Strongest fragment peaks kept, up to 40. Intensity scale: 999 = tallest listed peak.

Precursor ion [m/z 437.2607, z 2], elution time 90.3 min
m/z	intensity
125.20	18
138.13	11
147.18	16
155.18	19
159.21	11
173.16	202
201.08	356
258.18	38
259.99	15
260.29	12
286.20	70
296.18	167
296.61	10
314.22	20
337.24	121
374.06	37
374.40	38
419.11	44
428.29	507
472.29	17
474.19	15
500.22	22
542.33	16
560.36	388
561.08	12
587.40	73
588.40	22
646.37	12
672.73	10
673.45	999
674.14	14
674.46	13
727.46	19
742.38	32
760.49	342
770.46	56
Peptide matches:
1) LSLWNLK	almost certain, 99%
PTMs: none; Calculated mass: 872.5120 Da; Intensity explained: 87%; Bonds covered: 5 of 6; Organism: Prymnesium parvum; Neutral mass: 872.507 Da
Marked peaks: 673.45 y5+ | 428.29 p-H2O++ | 560.36 y4+ | 201.08 b2+ | 760.49 y6+ | 173.16 a2+ | 296.18 b3-H2O+ | 337.24 y5++ | 286.20 a3+ | 374.40 y3+ | 742.38 y6-H2O+ | 500.22 b4+ | 314.22 b3+ | 727.46 b6+ | 147.18 y1+

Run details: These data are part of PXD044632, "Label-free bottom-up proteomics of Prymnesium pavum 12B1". The sample material stems from Prymnesium parvum. Digest: trypsin. MS2 spectra: CID, acquired on Orbitrap Fusion. Fragment m/z values are accurate only to about 0.5.